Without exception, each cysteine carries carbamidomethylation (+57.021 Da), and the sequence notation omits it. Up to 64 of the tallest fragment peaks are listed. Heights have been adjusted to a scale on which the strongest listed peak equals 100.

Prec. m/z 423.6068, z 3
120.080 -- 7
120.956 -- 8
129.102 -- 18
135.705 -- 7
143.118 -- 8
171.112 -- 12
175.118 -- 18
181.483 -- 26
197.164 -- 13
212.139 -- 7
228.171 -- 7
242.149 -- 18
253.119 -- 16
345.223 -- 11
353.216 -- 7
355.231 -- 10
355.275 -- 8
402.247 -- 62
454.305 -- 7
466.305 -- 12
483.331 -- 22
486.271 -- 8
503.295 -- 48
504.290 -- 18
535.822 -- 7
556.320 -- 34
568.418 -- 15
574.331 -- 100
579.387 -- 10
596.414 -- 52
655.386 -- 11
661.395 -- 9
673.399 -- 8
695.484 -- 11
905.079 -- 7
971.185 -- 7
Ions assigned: internal VA-CO (143.118) | internal VA (171.112) | y1 (175.118) | internal LQ (242.149) | y3 (345.223) | b3 (355.275) | y4 (402.247) | internal LQLV (454.305) | b4-NH3 (466.305) | b4 (483.331) | y5-NH3 (486.271) | y5 (503.295) | y6-H2O (556.320) | a5 (568.418) | y6 (574.331) | b5-NH3 (579.387) | b5 (596.414) | y7-H2O (655.386) | y7 (673.399) | b6 (695.484)
Match: KILQLVATGAVR
Confidence in the match: very high, 99%
PTMs: none
Calculated mass: 1267.7976 Da
Mass error: +0.8 ppm
Backbone bonds with an ion: 8 of 11
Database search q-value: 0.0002
From protein: Glutamine--tRNA ligase (QARS1, P47897)
Position in protein: 498-509
Measured neutral mass: 1267.799 Da

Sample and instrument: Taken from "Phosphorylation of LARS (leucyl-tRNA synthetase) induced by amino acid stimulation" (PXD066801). Species of origin: Homo sapiens. Proteolysis: trypsin. Which instrument? Orbitrap Eclipse.